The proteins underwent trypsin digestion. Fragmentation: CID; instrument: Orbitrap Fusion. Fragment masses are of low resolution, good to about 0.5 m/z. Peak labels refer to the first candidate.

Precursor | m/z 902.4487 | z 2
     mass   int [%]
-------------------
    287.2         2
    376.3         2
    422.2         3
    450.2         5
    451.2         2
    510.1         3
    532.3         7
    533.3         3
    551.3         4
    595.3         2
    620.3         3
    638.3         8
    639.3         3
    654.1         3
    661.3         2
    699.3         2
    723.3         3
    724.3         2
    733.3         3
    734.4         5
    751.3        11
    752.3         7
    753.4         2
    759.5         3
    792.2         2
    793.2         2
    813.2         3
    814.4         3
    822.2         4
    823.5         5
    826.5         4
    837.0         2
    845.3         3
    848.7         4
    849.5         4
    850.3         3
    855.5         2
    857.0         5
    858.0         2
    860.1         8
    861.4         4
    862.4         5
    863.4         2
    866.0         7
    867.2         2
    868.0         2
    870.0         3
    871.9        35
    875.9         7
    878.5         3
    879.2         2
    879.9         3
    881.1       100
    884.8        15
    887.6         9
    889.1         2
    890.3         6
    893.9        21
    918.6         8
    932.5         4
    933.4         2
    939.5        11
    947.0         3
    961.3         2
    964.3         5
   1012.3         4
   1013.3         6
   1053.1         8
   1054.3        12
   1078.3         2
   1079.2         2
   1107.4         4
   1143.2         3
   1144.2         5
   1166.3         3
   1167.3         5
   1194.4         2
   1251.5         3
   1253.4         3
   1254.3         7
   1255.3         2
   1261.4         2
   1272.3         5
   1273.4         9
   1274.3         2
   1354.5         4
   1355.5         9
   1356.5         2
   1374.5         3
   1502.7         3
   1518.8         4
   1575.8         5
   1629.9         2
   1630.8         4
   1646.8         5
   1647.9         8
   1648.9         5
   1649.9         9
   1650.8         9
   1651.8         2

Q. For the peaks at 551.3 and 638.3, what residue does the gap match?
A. Here the gap is 87.0, a match for serine (S) with its residue mass of 87.0.

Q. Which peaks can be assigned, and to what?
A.
287.2: b1
422.2: a2
450.2: b2
451.2: b2 isotope
532.3: y4
551.3: b3
620.3: b4-H2O
638.3: b4
639.3: b4 isotope
661.3: y5
723.3: a5
733.3: b5-H2O
751.3: b5
752.3: b5 isotope
792.2: y6
1053.1: y8
1354.5: y11
1355.5: b10-H2O

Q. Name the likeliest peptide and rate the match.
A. (+229.16)-GYTSIFNMETQQR
How sure: 0.99
Competing matches: none close

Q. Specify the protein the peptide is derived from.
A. Striatin (STRN, O43815), residues 637 to 649.

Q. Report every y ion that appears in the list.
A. y4, y5, y6, y8 and y11.

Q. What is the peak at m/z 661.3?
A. The ion at m/z 661.3 is y5, corresponding to the last 5 residues (ETQQR), charge 1+.